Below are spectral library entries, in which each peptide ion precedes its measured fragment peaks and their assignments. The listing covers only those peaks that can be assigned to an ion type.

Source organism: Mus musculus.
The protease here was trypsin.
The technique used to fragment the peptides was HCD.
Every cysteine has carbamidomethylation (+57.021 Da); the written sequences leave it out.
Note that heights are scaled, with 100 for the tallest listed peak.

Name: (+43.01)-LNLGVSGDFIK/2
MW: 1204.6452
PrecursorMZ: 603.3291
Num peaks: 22
120.081 27 immonium F
129.102 75 a1
147.113 17 y1
157.097 73 b1
200.139 21 int(NL-CO)
228.134 68 int(NL)
260.088 15 int(SGD)
260.197 12 y2
271.140 96 b2
285.156 9 int(NLG)
356.230 10 a3
367.196 8 b3-NH3
384.225 19 b3
407.156 17 int(SGDF)
407.265 16 y3
441.245 14 b4
579.315 16 y5
666.346 63 y6
765.414 25 y7
822.436 100 y8
935.519 31 y9
1049.562 12 y10
P(correct): 0.90

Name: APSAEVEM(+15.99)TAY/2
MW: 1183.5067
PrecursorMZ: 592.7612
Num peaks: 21
136.076 100 immonium Y
141.102 29 a2
155.081 9 int(TA-H2O)
169.097 31 b2
173.092 12 int(TA)
182.081 89 y1
185.093 8 int(PS)
238.119 12 b3-H2O
253.118 19 y2
256.129 9 b3
277.086 12 int(EM(+15.99))
309.155 11 b4-H2O
385.171 32 int(PSAE)
456.209 29 b5
484.240 23 int(PSAEV)
527.284 12 a6
555.277 35 b6
684.322 53 b7
831.356 28 b8
914.392 42 b9-H2O
932.404 8 b9
P(correct): 0.98